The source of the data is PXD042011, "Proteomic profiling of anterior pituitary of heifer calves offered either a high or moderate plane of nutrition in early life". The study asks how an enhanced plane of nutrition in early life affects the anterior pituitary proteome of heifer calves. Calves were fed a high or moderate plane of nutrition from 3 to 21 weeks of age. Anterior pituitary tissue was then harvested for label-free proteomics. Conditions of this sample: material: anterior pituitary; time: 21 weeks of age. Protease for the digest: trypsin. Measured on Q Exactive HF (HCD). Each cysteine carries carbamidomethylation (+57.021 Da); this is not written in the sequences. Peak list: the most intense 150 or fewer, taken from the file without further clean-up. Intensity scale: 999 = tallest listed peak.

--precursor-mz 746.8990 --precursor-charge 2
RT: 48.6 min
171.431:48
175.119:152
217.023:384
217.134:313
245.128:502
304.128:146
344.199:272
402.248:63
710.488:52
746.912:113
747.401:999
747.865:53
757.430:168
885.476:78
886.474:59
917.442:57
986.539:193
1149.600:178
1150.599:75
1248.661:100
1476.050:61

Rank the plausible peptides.
PFVYTQGQAVLNR
Confidence: 99%
Could also be: n/a

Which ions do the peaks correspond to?
245.13 = b2, 217.13 = a2, 344.20 = b3, 986.54 = y9, 1149.60 = y10, 757.43 = y7, 175.12 = y1, 1248.66 = y11, 1150.60 = y10 M+1, 402.25 = y3

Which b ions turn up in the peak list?
b2 and b3.